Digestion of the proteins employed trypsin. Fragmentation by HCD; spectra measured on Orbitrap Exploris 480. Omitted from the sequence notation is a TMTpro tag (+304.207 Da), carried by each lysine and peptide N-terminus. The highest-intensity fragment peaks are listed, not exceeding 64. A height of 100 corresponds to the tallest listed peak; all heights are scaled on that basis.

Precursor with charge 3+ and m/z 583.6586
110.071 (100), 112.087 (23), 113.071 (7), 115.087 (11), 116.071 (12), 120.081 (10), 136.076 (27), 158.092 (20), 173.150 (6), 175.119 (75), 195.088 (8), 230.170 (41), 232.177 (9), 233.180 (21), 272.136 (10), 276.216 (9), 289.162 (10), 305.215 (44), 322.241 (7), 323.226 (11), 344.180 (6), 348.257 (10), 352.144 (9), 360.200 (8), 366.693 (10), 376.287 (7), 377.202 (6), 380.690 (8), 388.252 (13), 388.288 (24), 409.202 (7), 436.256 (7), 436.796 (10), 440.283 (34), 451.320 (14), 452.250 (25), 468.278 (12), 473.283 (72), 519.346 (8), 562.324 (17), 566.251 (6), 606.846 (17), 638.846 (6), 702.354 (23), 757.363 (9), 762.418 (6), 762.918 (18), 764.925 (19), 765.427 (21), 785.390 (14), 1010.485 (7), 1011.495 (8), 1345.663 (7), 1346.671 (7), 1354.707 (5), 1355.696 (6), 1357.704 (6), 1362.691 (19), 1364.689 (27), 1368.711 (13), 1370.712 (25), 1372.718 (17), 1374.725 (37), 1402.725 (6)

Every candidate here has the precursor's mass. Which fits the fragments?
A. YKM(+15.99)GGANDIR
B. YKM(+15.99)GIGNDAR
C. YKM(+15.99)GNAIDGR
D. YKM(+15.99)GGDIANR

Choice D, YKM(+15.99)GGDIANR. Number of matched b and y ions: 3 for A, 3 for B, 3 for C and 7 for D.

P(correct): 99%
Peak identities:
  175.119 y1
  473.283 y4
  305.215 tag ion
  440.283 a1
  136.076 immonium Y
  702.354 y7
  112.087 immonium R-NH3
  158.092 y1-NH3
  562.324 precursor-CH4SO^3+
  785.390 y8-CH4SO
  468.278 b1
  272.136 y2-NH3
  289.162 y2
  360.200 y3
  638.846 b6^2+